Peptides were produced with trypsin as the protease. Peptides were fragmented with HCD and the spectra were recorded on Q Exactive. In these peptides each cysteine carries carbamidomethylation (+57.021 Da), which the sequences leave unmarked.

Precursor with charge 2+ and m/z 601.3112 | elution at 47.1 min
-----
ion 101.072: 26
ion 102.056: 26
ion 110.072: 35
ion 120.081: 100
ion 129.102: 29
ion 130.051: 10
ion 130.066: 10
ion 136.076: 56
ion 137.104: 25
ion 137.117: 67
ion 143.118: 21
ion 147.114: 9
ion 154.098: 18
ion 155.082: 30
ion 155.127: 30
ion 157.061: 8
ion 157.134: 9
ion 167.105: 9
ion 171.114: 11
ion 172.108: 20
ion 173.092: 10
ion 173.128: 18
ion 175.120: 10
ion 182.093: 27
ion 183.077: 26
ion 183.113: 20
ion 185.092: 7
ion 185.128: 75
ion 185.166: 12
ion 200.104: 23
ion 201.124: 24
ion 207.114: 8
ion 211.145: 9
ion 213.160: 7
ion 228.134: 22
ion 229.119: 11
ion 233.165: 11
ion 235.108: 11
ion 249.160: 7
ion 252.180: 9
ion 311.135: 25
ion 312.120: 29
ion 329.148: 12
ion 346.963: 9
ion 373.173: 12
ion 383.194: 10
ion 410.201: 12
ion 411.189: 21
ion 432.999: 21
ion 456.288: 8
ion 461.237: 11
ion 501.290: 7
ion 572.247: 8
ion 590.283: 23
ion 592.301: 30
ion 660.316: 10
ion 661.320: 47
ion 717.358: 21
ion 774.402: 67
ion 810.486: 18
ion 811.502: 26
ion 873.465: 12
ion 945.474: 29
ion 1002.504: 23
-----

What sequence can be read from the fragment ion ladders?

The 2+ precursor ion, m/z 601.3112, has neutral mass 1200.608 Da.

y series from the C-terminal end, starting value H2O + H+ (19.018):
y1 185.128: +166.110 = R(+10.01)
y3 461.237: +276.109 = perhaps E + F (order unknown)
y4 590.283: +129.046 = E
y5 661.320: +71.037 = A
y6 774.402: +113.082 = L/I
y7 873.465: +99.063 = V
y8 1002.504: +129.039 = E
Remainder from the last y ion to MH+: 199.11 = perhaps A + Q (order unknown)

b series, reading in from the N-terminus, initial value a proton (1.007):
b2 200.104: +199.097 = perhaps A + Q (order unknown)
b3 329.148: +129.044 = E

Reading, N- to C-terminus: [199.097]EVLAE[276.109]R[+10.0083] (unresolved stretches are given as masses). I and L are not distinguished.

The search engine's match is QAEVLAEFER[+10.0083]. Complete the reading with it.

QA accounts for the 199.097 gap (calc. 199.096).
FE accounts for the 276.109 gap (calc. 276.111).
The whole peptide comes to 1200.601 Da, against 1200.608 measured.

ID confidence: secure
Fragment assignments: 120.081 = imm. F; 185.128 = y1; 774.402 = y6; 661.320 = y5; 592.301 = precursor-18^2; 312.120 = b3-17; 182.093 = b2-18; 101.072 = a1; 183.077 = b2-17; 102.056 = imm. E; 311.135 = b3-18; 201.124 = int EV-28; 1002.504 = y8; 200.104 = b2; 590.283 = y4; 411.189 = b4-17; 172.108 = a2; 410.201 = b4-18; 185.166 = int VL-28; 873.465 = y7; 329.148 = b3; 229.119 = int EV; 461.237 = y3; 213.160 = int VL